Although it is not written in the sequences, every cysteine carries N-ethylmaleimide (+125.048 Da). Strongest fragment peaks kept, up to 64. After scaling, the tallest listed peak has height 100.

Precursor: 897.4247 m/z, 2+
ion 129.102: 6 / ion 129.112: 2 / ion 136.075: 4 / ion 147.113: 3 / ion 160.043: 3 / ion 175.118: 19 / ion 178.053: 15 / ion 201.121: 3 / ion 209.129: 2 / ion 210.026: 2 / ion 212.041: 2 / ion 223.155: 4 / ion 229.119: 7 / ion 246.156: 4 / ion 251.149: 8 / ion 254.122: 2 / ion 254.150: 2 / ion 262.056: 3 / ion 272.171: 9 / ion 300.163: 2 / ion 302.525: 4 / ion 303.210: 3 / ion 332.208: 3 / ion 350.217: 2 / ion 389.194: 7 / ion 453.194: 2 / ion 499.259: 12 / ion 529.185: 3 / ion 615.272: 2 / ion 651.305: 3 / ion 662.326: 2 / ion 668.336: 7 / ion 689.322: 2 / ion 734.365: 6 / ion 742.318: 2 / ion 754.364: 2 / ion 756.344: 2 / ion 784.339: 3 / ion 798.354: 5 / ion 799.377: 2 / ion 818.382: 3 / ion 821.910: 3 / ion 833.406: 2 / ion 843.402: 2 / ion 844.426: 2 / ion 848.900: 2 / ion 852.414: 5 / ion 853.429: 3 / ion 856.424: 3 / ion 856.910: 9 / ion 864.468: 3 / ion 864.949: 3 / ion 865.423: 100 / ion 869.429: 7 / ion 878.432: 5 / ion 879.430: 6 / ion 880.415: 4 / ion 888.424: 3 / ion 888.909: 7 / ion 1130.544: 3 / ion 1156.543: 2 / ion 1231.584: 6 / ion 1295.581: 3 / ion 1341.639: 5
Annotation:
129.112,imm. R
136.075,imm. Y
175.118,y1+
254.122,b2-NH3+
389.194,y3-CH4SO+
453.194,y3+
499.259,b4+
662.326,b5+
799.377,b6+
818.382,y7-CH4SO+
865.423,parent-CH4SO++
888.424,parent-H2O++
888.909,parent-NH3++
1231.584,y10-CH4SO+
1295.581,y10+
1341.639,b11+
Best match: NRLDYHISVQDM(+15.99)MR
Confidence: 45%
Could also be: NRLDYHISVQDMM(+15.99)R (40%)
The fragments leave the site open.
Protein's organism: Rattus norvegicus

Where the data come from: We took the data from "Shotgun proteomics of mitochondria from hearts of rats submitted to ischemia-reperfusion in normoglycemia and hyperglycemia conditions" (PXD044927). Material from Rattus norvegicus was analysed. The sample: material: cardiac mitochondria; treatment: ex vivo ischemia-reperfusion; medium: hyperglycemic Krebs-Henseleit buffer. The protease here was trypsin. The data come from Q Exactive HF.